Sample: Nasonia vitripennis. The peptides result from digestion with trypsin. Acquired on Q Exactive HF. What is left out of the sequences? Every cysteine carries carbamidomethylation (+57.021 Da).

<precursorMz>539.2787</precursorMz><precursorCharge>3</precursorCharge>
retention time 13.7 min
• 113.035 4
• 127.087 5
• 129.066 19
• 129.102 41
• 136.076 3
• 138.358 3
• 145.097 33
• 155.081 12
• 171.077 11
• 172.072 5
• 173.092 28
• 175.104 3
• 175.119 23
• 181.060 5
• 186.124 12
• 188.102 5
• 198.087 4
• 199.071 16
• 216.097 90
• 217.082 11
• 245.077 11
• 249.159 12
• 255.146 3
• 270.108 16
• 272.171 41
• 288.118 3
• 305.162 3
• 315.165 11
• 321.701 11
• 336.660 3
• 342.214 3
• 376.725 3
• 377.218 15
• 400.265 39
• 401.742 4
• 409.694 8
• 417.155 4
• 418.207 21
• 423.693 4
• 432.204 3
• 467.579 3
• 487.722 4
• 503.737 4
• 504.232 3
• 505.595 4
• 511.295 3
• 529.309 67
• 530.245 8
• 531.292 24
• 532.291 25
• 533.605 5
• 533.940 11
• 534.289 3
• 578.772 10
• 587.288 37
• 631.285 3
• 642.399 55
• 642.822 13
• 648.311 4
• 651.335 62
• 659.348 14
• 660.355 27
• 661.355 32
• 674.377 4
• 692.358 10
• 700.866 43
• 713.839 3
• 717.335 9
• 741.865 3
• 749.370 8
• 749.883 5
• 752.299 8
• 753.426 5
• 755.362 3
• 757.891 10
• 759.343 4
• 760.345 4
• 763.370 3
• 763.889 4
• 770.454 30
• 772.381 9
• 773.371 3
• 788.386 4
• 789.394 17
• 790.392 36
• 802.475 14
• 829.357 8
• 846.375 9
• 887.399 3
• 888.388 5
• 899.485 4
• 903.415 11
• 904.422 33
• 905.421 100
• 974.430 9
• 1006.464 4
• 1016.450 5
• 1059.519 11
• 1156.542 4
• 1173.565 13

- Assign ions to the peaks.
    175.119 y1+
  272.171 y2+
  400.265 y3+
  529.309 y4+
  642.399 y5+
  321.701 y5++
  770.454 y6+
  899.485 y7+
  1059.519 y8+
  1173.565 y9+
  587.288 y9++
  651.335 y10++
  700.866 y11++
  467.579 y11+++
  757.891 y12++
  505.595 y12+++
  216.097 b2+
  315.165 b3+
  717.335 b6+
  846.375 b7+
  423.693 b7++
  974.430 b8+
  487.722 b8++
  255.146 y2-NH3+
  511.295 y4-H2O+
  753.426 y6-NH3+
  376.725 y6-H2O++
  377.218 y6-NH3++
  1156.542 y9-NH3+
  578.772 y9-NH3++
  642.822 y10-NH3++
  692.358 y11-NH3++
  749.370 y12-NH3++
  198.087 b2-H2O+
  199.071 b2-NH3+
  829.357 b7-NH3+
  188.102 a2+
  533.605 p-NH3+++
  342.214 int(NVK)

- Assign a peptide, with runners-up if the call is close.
  TNVKNCEQLEKPR (prob. 99%)
Probable second peptide in the scan: ATDEQINER (2+, m/z 538.25): b2+ 173.092, b3+ 288.118, y3+ 418.207, y4+ 531.292, y5+ 659.348, y6+ 788.386, y7+ 903.415